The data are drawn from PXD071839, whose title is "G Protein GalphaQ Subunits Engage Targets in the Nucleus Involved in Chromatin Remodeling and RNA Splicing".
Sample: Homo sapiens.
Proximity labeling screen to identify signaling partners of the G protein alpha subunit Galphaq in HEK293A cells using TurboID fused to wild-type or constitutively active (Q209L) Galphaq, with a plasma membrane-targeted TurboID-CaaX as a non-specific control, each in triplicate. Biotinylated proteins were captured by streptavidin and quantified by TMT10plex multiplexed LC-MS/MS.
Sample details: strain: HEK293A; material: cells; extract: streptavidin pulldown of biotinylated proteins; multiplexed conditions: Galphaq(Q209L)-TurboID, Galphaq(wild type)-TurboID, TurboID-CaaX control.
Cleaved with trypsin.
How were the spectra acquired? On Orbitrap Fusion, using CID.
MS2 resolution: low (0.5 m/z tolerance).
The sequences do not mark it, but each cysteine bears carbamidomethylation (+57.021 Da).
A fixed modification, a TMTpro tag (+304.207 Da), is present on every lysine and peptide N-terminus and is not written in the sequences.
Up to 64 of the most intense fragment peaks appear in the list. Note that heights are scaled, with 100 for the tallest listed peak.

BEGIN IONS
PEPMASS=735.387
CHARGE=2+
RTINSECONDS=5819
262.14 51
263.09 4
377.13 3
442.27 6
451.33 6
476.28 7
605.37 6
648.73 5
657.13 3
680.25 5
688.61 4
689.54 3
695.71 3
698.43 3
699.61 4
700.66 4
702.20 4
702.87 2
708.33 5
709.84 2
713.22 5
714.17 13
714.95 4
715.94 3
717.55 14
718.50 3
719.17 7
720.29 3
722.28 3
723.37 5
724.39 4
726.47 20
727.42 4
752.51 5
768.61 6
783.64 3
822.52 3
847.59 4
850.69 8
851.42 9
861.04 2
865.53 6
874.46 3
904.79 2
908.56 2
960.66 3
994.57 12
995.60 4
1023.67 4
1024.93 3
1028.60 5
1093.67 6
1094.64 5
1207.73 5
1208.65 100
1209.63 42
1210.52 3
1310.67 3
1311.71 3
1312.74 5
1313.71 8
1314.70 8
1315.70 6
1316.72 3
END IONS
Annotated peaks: 262.14 y_2 | 377.13 y_3 | 476.28 y_4 | 1028.60 y_8 | 442.27 b_1 | 752.51 b_3 | 994.57 b_5 | 1093.67 b_6 | 1208.65 b_7 | 726.47 p-H2O++ | 995.60 b_5 isotope | 1094.64 b_6 isotope | 1209.63 b_7 isotope
First choice: HYFIEVN[+0.9840]SR (near certain)
Modifications: deamidation on N7 | Cleavages seen: 5 of 8 | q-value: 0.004 | From protein: Pyruvate carboxylase, mitochondrial (PC, P11498) | Protein positions: 320-328